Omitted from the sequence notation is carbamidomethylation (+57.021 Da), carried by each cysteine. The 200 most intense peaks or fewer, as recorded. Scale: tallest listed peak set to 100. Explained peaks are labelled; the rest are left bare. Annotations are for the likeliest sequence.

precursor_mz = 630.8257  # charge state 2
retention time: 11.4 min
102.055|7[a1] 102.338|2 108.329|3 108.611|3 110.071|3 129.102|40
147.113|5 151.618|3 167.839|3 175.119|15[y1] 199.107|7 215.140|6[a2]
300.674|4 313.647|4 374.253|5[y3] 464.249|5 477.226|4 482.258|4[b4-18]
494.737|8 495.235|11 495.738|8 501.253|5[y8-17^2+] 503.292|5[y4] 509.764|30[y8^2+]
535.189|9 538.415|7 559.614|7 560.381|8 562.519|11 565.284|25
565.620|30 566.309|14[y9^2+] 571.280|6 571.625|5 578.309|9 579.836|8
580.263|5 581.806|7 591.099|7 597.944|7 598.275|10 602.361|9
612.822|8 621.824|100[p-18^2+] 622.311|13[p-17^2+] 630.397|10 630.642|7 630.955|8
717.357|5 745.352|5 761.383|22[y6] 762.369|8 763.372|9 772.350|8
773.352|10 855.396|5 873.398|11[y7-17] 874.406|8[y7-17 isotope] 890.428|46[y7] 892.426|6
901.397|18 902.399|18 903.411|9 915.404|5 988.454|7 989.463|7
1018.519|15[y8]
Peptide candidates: {"ELKEEEEAKR": "99%"}
Monoisotopic mass: 1259.6357 Da; Explained intensity: 41%; Cleavages seen: 7 of 9; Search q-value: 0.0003; Neutral mass: 1259.637 Da; Stretches of unproven order: A8-K9

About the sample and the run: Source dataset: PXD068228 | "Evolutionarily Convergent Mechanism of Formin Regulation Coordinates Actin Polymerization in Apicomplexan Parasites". The origin of the sample is Toxoplasma gondii ME49. Sample details: strain: ME49; extract: in-gel tryptic digest. Proteolysis: trypsin. Recorded on Orbitrap Eclipse.